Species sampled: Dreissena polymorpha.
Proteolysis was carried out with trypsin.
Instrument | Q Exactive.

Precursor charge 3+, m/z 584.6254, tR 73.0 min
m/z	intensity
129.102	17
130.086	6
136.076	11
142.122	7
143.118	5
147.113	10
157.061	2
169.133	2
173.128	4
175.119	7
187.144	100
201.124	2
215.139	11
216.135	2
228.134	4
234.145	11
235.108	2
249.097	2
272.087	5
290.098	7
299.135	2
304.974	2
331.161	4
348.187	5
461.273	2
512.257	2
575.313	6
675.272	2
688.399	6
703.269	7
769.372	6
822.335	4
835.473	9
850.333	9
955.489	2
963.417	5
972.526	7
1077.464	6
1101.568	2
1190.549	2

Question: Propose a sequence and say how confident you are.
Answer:
1. TISSDFEHFINLNSK - 99%

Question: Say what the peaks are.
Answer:
y1-H2O 129.102
y1-NH3 130.086
y1 147.113
IS-CO internal 173.128
a2 187.144
IS internal 201.124
b2 215.139
y2-H2O 216.135
IN internal 228.134
y2 234.145
SSD-H2O internal 272.087
SSD internal 290.098
y3-NH3 331.161
y3 348.187
y4 461.273
y5 575.313
y6 688.399
y13 2+ 769.372
y7 835.473
y8 972.526
y9 1101.568

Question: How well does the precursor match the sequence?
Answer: The m/z calculates to 584.6248, so the error is +1.0 ppm.

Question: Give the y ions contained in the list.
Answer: y1, y2, y3, y4, y5, y6, y7, y8, y9 and y13.